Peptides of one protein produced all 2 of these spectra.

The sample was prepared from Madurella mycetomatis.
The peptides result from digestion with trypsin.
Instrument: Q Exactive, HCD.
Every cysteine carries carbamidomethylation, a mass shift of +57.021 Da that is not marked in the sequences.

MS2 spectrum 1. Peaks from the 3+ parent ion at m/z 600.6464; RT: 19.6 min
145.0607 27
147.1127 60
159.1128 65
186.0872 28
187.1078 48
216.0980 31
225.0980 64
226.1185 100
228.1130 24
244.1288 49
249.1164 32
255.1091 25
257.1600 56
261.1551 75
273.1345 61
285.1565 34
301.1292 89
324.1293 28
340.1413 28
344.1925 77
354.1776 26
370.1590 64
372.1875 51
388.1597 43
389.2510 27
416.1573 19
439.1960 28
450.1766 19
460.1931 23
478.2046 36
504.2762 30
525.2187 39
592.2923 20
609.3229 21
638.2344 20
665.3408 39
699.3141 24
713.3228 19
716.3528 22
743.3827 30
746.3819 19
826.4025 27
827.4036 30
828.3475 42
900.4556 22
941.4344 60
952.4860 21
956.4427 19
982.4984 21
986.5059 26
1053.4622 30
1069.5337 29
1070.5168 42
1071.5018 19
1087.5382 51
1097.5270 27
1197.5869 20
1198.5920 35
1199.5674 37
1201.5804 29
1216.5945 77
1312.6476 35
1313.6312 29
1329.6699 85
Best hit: VSGAGVIETNRPDDKNK
ID confidence: 99%
Fragment ions:
145.0607 27 int. SG
147.1127 60 y1
159.1128 65 a2
186.0872 28 int. GAG
187.1078 48 b2
216.0980 31 int. TN
225.0980 64 unknown
226.1185 100 b3-H2O
228.1130 24 unknown
244.1288 49 b3
249.1164 32 unknown
255.1091 25 unknown
257.1600 56 unknown
261.1551 75 y2
273.1345 61 unknown
285.1565 34 int. GAGV
301.1292 89 unknown
324.1293 28 unknown
340.1413 28 unknown
344.1925 77 a5
354.1776 26 b5-H2O
370.1590 64 unknown
372.1875 51 b5
388.1597 43 unknown
389.2510 27 y3
416.1573 19 unknown
439.1960 28 unknown
450.1766 19 unknown
460.1931 23 unknown
478.2046 36 unknown
504.2762 30 y4
525.2187 39 unknown
592.2923 20 unknown
609.3229 21 unknown
638.2344 20 unknown
665.3408 39 y11++
699.3141 24 unknown
713.3228 19 unknown
716.3528 22 y6
743.3827 30 y13++
746.3819 19 unknown
826.4025 27 unknown
827.4036 30 b16++
828.3475 42 unknown
900.4556 22 unknown
941.4344 60 unknown
952.4860 21 unknown
956.4427 19 unknown
982.4984 21 unknown
986.5059 26 y8
1053.4622 30 unknown
1069.5337 29 y9-H2O
1070.5168 42 y9-NH3
1071.5018 19 unknown
1087.5382 51 y9
1097.5270 27 unknown
1197.5869 20 unknown
1198.5920 35 y10-H2O
1199.5674 37 y10-NH3
1201.5804 29 unknown
1216.5945 77 y10
1312.6476 35 y11-NH3
1313.6312 29 unknown
1329.6699 85 y11

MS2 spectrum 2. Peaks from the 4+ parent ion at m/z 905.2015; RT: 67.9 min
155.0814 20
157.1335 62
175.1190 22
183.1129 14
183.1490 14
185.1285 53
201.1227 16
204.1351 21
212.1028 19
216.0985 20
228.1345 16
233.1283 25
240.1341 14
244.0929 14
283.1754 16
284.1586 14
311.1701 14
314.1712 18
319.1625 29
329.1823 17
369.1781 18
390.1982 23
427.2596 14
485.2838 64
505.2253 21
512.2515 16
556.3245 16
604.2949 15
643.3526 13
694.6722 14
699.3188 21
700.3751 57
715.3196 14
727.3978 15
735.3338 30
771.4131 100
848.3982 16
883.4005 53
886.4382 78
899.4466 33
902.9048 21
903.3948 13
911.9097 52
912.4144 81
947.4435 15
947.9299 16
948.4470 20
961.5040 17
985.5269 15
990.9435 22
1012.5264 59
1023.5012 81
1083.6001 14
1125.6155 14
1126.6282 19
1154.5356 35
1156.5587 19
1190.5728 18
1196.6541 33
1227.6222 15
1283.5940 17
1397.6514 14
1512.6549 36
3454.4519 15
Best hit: AILGDGEDKLLALSGAISAGPGVDNEMHDAGSAPAAAR
ID confidence: 99%
Fragment ions:
155.0814 20 int. GP
157.1335 62 a2
175.1190 22 y1
183.1129 14 int. LS-H2O
183.1490 14 unknown
185.1285 53 b2
201.1227 16 int. LS
204.1351 21 unknown
212.1028 19 int. GPG
216.0985 20 int. SGA
228.1345 16 unknown
233.1283 25 unknown
240.1341 14 int. APA
244.0929 14 int. NE
283.1754 16 unknown
284.1586 14 unknown
311.1701 14 int. GPGV
314.1712 18 unknown
319.1625 29 unknown
329.1823 17 int. ALSG
369.1781 18 int. PGVD
390.1982 23 unknown
427.2596 14 unknown
485.2838 64 y5
505.2253 21 unknown
512.2515 16 y11++
556.3245 16 y6
604.2949 15 unknown
643.3526 13 y7
694.6722 14 unknown
699.3188 21 y14++
700.3751 57 y8
715.3196 14 unknown
727.3978 15 b15++
735.3338 30 unknown
771.4131 100 y9
848.3982 16 unknown
883.4005 53 y18++
886.4382 78 y10
899.4466 33 b9
902.9048 21 y19-H2O++
903.3948 13 y19-NH3++
911.9097 52 y19++
912.4144 81 y19++ isotope
947.4435 15 unknown
947.9299 16 unknown
948.4470 20 unknown
961.5040 17 unknown
985.5269 15 unknown
990.9435 22 y21++
1012.5264 59 b10
1023.5012 81 y11
1083.6001 14 unknown
1125.6155 14 b11
1126.6282 19 b11 isotope
1154.5356 35 y12
1156.5587 19 unknown
1190.5728 18 unknown
1196.6541 33 b12
1227.6222 15 unknown
1283.5940 17 unknown
1397.6514 14 unknown
1512.6549 36 y15
3454.4519 15 unknown

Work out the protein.
PCI domain-containing protein (MMYC01_200024, A0A150ASJ8).

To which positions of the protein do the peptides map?
AILGDGEDKLLALSGAISAGPGVDNEMHDAGSAPAAAR (284-321), VSGAGVIETNRPDDKNK (443-459).

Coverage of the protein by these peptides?
55 of 490 residues (11%).